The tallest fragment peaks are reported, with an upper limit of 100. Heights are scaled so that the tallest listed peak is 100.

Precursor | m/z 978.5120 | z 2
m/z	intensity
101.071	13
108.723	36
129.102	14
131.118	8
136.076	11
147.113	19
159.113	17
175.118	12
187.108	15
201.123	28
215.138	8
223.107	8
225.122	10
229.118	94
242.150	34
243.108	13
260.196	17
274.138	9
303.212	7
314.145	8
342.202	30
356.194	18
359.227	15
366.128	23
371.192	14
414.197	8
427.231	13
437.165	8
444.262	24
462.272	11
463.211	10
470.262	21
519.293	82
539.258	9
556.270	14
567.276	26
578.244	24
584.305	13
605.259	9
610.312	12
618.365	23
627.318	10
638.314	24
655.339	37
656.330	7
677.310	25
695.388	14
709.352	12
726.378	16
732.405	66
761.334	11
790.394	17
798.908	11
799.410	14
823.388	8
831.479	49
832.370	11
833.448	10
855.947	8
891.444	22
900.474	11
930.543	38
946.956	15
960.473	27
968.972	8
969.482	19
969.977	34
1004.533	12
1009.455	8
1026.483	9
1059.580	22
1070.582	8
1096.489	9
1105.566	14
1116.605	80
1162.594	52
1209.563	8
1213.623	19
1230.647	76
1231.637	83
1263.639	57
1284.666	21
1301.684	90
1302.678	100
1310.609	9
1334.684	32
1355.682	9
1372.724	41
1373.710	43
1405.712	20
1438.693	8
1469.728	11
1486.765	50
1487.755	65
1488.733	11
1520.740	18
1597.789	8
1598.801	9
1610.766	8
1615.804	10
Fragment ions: 101.071 [immonium Q] | 129.102 [y1-H2O] | 147.113 [y1] | 201.123 [a2] | 229.118 [b2] | 242.150 [internal-LQ] | 243.108 [internal-QN] | 260.196 [y2] | 314.145 [internal-QNA] | 342.202 [b3] | 356.194 [internal-LQN] | 371.192 [internal-ELQ] | 427.231 [internal-LQNA] | 444.262 [y3-H2O] | 462.272 [y3] | 470.262 [b4] | 519.293 [y4] | 567.276 [b5-NH3] | 584.305 [b5] | 618.365 [y5] | 638.314 [b6-NH3] | 655.339 [b6] | 709.352 [b7-NH3] | 726.378 [b7] | 732.405 [y6] | 798.908 [y15-H2O++] | 799.410 [y15-NH3++] | 823.388 [b8-NH3] | 831.479 [y7] | 855.947 [y16-NH3++] | 930.543 [y8] | 1009.455 [b10-NH3] | 1026.483 [b10] | 1059.580 [y9] | 1116.605 [y10] | 1213.623 [y11-NH3] | 1230.647 [y11] | 1284.666 [y12-NH3] | 1301.684 [y12] | 1302.678 [y12 isotope] | 1355.682 [y13-NH3] | 1372.724 [y13] | 1469.728 [y14-NH3] | 1486.765 [y14] | 1597.789 [y15-NH3] | 1598.801 [y15-NH3 isotope]
Proposed peptide: VELQNAANGEVVNVGW[+15.9949]IK
P(correct): 0.90
Error: -0.9 ppm
Matched intensity: 58%
Bond coverage: 16 of 17
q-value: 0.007
Stretches of unproven order: V1-E2

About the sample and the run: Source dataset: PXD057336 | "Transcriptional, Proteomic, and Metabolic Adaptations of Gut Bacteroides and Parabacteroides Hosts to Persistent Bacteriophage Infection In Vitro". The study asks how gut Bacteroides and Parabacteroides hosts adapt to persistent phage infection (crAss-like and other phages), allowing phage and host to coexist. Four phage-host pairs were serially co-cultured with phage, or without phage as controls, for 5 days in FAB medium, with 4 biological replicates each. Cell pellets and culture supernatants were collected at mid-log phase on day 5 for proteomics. Digestion was done with trypsin. These are HCD spectra acquired on Orbitrap Exploris 480.